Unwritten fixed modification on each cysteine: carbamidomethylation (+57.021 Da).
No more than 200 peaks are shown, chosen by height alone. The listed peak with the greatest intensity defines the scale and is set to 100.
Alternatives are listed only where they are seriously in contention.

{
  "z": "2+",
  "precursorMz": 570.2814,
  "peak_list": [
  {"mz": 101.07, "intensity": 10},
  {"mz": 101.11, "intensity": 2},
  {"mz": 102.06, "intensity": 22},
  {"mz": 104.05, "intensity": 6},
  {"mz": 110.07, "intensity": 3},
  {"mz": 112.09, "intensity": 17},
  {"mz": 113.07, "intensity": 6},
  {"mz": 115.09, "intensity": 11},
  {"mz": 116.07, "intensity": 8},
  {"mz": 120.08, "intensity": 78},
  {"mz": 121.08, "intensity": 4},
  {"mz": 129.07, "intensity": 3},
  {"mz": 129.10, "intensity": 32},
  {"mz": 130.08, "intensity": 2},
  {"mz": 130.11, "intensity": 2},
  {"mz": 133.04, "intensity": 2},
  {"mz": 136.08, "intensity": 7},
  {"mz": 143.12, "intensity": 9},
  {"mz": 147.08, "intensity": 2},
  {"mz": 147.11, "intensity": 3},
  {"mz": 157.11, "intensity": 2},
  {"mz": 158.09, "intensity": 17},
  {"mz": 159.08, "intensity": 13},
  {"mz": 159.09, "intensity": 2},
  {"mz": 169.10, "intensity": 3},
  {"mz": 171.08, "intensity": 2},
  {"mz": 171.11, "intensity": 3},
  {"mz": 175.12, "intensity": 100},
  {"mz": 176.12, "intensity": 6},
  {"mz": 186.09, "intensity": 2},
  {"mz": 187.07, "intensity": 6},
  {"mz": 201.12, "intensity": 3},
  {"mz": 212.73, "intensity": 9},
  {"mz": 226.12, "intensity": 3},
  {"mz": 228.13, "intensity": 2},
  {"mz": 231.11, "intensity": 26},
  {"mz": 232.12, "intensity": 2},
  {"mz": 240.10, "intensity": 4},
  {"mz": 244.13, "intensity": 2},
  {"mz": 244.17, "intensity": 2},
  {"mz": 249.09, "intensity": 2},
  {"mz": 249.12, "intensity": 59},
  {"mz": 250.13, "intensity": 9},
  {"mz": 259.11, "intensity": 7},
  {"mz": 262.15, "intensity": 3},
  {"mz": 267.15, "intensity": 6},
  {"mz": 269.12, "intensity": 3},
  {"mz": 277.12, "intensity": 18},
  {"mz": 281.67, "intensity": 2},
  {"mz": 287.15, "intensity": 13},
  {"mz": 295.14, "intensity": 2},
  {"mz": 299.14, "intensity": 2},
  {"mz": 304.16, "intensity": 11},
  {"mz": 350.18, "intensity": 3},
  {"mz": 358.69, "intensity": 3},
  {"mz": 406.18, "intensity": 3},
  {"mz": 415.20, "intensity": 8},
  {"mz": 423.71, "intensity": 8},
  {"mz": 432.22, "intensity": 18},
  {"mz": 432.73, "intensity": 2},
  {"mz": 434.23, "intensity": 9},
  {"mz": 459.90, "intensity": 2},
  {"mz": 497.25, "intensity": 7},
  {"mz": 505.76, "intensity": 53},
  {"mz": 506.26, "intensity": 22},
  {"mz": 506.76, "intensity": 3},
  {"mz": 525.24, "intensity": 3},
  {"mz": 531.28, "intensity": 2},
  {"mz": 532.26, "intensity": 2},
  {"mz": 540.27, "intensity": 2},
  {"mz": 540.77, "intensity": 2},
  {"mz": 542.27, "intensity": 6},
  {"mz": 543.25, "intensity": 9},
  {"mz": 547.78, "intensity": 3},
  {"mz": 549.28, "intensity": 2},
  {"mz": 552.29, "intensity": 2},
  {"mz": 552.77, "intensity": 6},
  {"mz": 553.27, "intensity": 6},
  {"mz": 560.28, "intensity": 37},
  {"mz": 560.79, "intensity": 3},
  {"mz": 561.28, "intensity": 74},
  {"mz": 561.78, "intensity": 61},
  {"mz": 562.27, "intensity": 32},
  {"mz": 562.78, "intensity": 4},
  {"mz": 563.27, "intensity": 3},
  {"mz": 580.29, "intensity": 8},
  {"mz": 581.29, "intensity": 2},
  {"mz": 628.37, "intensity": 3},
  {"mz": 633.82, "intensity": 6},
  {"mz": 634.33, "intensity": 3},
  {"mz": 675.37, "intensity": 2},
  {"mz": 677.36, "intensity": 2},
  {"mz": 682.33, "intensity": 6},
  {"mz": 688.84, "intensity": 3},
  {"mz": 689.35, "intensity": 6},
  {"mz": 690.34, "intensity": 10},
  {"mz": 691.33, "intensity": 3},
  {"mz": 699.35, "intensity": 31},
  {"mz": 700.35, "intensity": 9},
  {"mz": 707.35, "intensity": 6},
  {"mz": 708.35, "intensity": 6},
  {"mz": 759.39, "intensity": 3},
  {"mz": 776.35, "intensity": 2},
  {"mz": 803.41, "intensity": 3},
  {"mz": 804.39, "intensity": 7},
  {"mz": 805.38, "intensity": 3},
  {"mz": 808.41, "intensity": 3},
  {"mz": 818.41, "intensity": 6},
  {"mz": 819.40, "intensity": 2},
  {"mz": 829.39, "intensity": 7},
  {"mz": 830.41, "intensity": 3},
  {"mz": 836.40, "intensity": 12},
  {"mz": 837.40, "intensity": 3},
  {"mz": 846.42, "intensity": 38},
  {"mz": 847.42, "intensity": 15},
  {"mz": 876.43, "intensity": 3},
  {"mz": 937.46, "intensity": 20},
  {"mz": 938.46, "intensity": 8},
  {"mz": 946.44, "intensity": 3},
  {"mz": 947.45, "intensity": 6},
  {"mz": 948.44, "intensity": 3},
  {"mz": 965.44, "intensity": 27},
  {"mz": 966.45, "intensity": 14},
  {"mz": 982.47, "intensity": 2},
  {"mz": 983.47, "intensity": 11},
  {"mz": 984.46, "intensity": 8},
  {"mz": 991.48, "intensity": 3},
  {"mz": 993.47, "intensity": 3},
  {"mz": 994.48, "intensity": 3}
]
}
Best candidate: EFFRQQER (0.99)
Formula: C50H74N16O15
Calculated mass: 1138.5520 Da
Mass error: -3.3 ppm
Matched intensity: 65%
Bonds covered: 7 of 7
Organism: Mus musculus
Order not fixed by the main ion series: none
Fragment assignments: 175.12 [y1], 304.16 [y2], 432.22 [y3], 560.28 [y4], 358.69 [y5(2+)], 505.76 [y7(2+)], 277.12 [b2], 580.29 [b4], 708.35 [b5], 836.40 [b6], 965.44 [b7], 157.11 [y1-H2O], 158.09 [y1-NH3], 542.27 [y4-H2O], 543.25 [y4-NH3], 699.35 [y5-NH3], 350.18 [y5-NH3(2+)], 846.42 [y6-NH3], 423.71 [y6-NH3(2+)], 497.25 [y7-NH3(2+)], 259.11 [b2-H2O], 690.34 [b5-H2O], 102.06 [a1], 249.12 [a2], 552.29 [a4], 808.41 [a6], 561.28 [precursor-H2O(2+)], 267.15 [internal-FF-CO], 295.14 [internal-FF], 101.07 [immonium Q], 112.09 [immonium R-NH3], 120.08 [immonium F], 121.08 [immonium F isotope], 176.12 [y1 isotope], 250.13 [a2 isotope], 506.26 [y7(2+) isotope], 506.76 [y7(2+) 2nd isotope], 561.78 [precursor-H2O(2+) isotope], 581.29 [b4 isotope], 700.35 [y5-NH3 isotope], 847.42 [y6-NH3 isotope], 966.45 [b7 isotope]

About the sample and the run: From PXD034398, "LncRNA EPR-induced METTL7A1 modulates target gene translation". Species of origin: Mus musculus. Protease for the digest: trypsin. Instrument | Q Exactive.